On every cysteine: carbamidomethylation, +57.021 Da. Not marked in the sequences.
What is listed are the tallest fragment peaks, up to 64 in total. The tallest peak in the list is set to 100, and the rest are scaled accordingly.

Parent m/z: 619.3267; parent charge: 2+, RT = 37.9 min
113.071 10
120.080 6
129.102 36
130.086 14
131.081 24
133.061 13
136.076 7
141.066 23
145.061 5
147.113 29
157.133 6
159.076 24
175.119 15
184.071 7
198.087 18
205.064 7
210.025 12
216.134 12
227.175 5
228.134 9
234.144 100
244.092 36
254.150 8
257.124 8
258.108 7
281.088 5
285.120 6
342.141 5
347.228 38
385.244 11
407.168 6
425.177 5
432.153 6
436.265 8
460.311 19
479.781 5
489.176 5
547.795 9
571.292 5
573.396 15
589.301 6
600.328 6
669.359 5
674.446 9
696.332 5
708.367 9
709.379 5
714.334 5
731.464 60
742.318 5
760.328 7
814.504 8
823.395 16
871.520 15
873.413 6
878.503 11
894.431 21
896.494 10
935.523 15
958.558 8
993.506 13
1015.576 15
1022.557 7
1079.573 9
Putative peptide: GTGSGM(+15.99)GTLLLSK (confidence 0.50); alternatively GTGSGM(+15.99)GTLLISK (confidence 0.50)
I/L variants: identical fragment masses.
Measured neutral mass: 1236.639 Da
What each peak is under the best match: y1-H2O at 129.102; y1-NH3 at 130.086; a2 at 131.081; b2-H2O at 141.066; internal GS at 145.061; y1 at 147.113; b2 at 159.076; b3-H2O at 198.087; internal GM(+15.99) at 205.064; y2-H2O at 216.134; internal LL at 227.175; y2 at 234.144; b4-H2O at 285.120; b5-H2O at 342.141; y3 at 347.228; internal GTLL at 385.244; y4 at 460.311; b6-H2O at 489.176; y5 at 573.396; y6 at 674.446; y7 at 731.464; b9-H2O at 760.328; y8-CH4SO at 814.504; y9-CH4SO at 871.520; b10-H2O at 873.413; y8 at 878.503; y9 at 935.523; y10-CH4SO at 958.558; y11-CH4SO at 1015.576; y10 at 1022.557; y11 at 1079.573

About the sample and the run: Sample from Homo sapiens. The fragments were produced by HCD.